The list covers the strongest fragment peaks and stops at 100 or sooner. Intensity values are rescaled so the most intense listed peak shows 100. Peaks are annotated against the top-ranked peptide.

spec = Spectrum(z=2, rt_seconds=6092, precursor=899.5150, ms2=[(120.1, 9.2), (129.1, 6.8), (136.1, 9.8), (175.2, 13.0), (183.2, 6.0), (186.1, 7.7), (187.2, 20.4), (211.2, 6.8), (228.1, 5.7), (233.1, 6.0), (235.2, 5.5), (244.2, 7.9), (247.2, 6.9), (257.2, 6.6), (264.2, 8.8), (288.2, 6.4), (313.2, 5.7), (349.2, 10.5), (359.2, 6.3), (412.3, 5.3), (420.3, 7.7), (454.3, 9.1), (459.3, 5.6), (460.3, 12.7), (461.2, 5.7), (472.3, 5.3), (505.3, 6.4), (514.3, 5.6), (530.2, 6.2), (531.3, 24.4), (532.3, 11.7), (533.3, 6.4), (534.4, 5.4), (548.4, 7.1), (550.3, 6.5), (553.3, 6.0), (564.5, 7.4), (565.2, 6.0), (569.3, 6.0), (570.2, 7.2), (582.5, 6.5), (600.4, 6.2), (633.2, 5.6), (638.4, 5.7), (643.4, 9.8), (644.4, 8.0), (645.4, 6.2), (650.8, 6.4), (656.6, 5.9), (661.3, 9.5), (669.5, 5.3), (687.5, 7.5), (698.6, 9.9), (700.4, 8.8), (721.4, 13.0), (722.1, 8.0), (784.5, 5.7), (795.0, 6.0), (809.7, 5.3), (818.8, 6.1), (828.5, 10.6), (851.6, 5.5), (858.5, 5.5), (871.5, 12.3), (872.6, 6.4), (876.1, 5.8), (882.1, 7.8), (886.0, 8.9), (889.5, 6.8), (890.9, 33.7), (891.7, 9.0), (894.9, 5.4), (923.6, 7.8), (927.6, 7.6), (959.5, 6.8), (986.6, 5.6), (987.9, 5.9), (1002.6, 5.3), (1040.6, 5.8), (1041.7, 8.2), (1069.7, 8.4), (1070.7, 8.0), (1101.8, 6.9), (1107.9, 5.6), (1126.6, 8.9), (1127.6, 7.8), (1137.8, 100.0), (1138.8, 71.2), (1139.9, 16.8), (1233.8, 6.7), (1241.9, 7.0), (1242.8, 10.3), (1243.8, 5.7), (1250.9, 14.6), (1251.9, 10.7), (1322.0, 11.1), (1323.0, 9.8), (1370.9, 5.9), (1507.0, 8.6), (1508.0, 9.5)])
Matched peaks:
175.2 → y1
288.2 → y2
359.2 → y3
472.3 → y4
828.5 → y7
927.6 → y8
1040.6 → y9
1137.8 → y10
1250.9 → y11
1322.0 → y12
1507.0 → y14
349.2 → b3
548.4 → b5
871.5 → b8
553.3 → y5-H2O
1233.8 → y11-NH3
459.3 → b4-H2O
460.3 → b4-NH3
530.2 → b5-H2O
531.3 → b5-NH3
643.4 → b6-H2O
264.2 → a2
890.9 → parent-H2O++
136.1 → immonium Y
532.3 → b5-NH3 M+1
872.6 → b8 M+1
1138.8 → y10 M+1
1251.9 → y11 M+1
1323.0 → y12 M+1
1508.0 → y14 M+1
Call: QYGQALPLVEQVLAIR [0.99]
Modifications: none
Elemental formula: C82H136N22O23
Monoisotopic mass: 1797.0149 Da
Bond coverage: 12 of 15
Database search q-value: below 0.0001

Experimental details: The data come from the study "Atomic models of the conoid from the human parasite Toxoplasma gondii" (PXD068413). Species sampled: Toxoplasma gondii. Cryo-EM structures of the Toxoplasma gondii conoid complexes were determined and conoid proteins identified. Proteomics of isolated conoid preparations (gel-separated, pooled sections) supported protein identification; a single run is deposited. Digestion protease: trypsin. Instrument for these spectra: Orbitrap Eclipse. MS2 resolution: low (0.5 m/z tolerance).